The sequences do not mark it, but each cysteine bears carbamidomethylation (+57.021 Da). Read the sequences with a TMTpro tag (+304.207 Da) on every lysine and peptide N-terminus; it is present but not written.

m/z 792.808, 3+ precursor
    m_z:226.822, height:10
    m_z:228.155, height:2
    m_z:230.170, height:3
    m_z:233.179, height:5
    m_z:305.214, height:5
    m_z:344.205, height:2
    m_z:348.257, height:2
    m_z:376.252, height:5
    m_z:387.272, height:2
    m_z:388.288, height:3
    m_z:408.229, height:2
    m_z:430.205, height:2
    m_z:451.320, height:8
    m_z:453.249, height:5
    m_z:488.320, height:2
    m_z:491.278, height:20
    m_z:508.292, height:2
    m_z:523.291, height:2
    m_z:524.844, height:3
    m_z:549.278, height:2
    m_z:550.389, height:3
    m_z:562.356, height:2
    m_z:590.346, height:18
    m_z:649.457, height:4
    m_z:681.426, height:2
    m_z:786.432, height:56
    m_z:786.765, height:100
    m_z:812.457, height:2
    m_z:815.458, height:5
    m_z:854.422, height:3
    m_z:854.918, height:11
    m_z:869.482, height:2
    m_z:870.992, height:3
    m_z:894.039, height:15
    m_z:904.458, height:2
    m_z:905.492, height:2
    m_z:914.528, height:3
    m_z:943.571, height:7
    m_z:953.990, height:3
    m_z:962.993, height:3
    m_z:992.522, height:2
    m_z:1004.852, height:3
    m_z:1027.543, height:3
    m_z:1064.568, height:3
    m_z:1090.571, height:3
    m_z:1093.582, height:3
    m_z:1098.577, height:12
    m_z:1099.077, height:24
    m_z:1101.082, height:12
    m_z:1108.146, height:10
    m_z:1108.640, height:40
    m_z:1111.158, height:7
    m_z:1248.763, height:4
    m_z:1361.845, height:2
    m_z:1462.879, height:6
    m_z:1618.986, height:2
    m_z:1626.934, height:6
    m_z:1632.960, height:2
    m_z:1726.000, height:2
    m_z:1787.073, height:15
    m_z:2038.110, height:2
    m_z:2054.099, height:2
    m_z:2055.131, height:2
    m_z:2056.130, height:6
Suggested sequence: ADVPAGVTLAEKQTLVR
P(correct): 99%
Competing matches: none
PTMs: only the fixed ones; Chemical formula: C93[13C]14H184N24[15N]4O31; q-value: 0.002; Termini: one end was not made by the enzyme; Order not fixed by the main ion series: P4-A5, A10-E11, K12-Q13, L15-R17
Marked peaks: 387.272 -> y3, 488.320 -> y4, 524.844 -> y6++, 1248.763 -> y8, 1361.845 -> y9, 681.426 -> y9++, 1618.986 -> y12, 1787.073 -> y14, 894.039 -> y14++, 943.571 -> y15++, 376.252 -> b1, 491.278 -> b2, 590.346 -> b3, 815.458 -> b6, 914.528 -> b7, 348.257 -> a1, 562.356 -> a3, 305.214 -> whole tag

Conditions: Enzyme used for proteolysis: trypsin. Mass spectrometer: Orbitrap Fusion Lumos.